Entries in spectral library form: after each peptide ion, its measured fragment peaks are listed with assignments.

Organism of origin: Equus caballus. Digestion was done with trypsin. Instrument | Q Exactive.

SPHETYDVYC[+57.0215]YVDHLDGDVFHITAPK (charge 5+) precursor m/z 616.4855
130.09=4% = y1-NH3
133.04=5% = immonium C(cam)
136.08=100% = immonium Y
147.11=8% = y1
156.08=5%
181.10=19%
185.09=3% = b2
187.11=8%
203.14=9%
207.11=3%
223.16=4% = int(HL-CO)
225.10=3% = int(DH-CO)
226.16=9% = y2-H2O
233.09=3%
233.16=3%
235.12=6% = int(PH)
235.14=6%
239.11=3% = int(HE-CO)
243.12=11%
244.17=30% = y2
249.10=3% = int(HE-H2O)
251.15=6% = int(HL)
253.09=10% = int(DH)
260.12=18%
267.11=15% = int(HE)
285.13=4% = int(FH)
296.11=17% = int(YC[+57.0215]-CO)
304.14=6% = b3-H2O
306.12=2%
307.07=3%
315.20=7% = y3
322.15=3% = b3
324.10=13% = int(YC[+57.0215])
340.15=6%
350.15=3% = int(HET-H2O)
352.16=4% = int(VDH)
364.16=2% = int(PHE)
366.18=5% = int(DHL)
368.16=6% = int(HET)
396.15=3%
405.22=3%
416.25=10% = y4
423.23=3% = int(HITA)
451.19=4% = b4
481.20=3% = int(DHLD)
529.33=10% = y5
552.24=5% = b5
560.31=3%
628.23=2%
646.25=19%
653.25=3%
666.39=7% = y6
675.25=3%
752.32=2%
784.36=3%
813.46=5% = y7
830.33=13% = b7
915.38=3%
929.40=5% = b8
932.50=2%
1075.41=4%
1199.60=4% = y11
1312.68=3% = y12
Reliability: confident

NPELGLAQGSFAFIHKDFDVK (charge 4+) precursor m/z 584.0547
130.09=22% = y1-NH3
136.08=6%
142.12=6%
143.12=10%
147.11=36% = y1
170.10=4%
171.11=3%
175.12=4%
185.09=9%
187.14=100%
191.12=4%
195.08=9% = b2-NH3
197.13=4%
199.11=5%
200.10=6%
201.12=2%
203.14=9%
207.11=9%
212.10=10% = b2
215.14=20%
219.11=6%
226.12=4%
226.15=4%
227.10=10%
228.13=14%
228.17=7% = y2-H2O
231.12=4%
235.11=5%
240.17=45%
242.15=5% = int(GLA)
244.17=21%
246.18=42% = y2
248.16=11%
260.12=83%
266.16=8%
268.17=31%
274.12=9% = int(GSF-H2O)
292.13=8% = int(GSF)
300.13=9%
302.13=9%
303.95=6%
307.09=4%
316.19=20%
324.12=6% = b3-NH3
337.15=12%
340.19=4% = int(PEL)
341.15=8% = b3
341.22=4%
357.25=7%
363.17=5% = int(GSFA)
375.17=4%
395.23=10%
397.21=4% = int(PELG)
409.24=5%
472.20=6%
474.20=4%
482.30=4%
494.22=13% = b5-NH3
508.28=6% = y4
511.25=15% = b5
522.29=4%
527.29=13%
537.30=5%
566.30=4% = y9-NH3++
596.34=5% = a6
607.31=10% = b6-NH3
623.30=7% = y5
624.34=13% = b6
643.28=10%
650.39=8%
695.37=8% = b7
742.35=5%
749.45=6%
756.36=4%
864.48=4%
888.46=13% = y7
951.52=28%
1001.54=5% = y8
1148.61=4% = y9
Reliability: confident

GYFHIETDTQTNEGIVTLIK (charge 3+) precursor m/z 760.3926
130.09=41% = y1-NH3
136.08=100% = immonium Y
143.12=46%
147.11=59% = y1
169.13=24%
175.12=29%
193.10=44% = a2
199.07=14% = int(TD-H2O)
201.12=22% = int(VT)
212.10=30% = int(TQ-H2O)
213.09=29%
215.14=23% = int(TL)
216.10=42% = int(TN)
217.08=25% = int(TD)
226.16=64%
228.13=19%
230.11=27% = int(TQ)
244.09=19% = int(NE)
251.15=29% = int(HI)
260.20=54% = y2
276.17=49%
296.20=29%
299.06=30%
373.28=24% = y3
407.23=16%
408.23=23%
474.33=54% = y4
477.22=36% = a4
505.22=62% = b4
573.40=44% = y5
590.31=30% = a5
618.30=60% = b5
648.32=31%
743.50=59% = y7
747.35=46% = b6
872.54=22% = y8
963.42=45% = b8
986.59=24% = y9
1087.64=24% = y10
Reliability: confident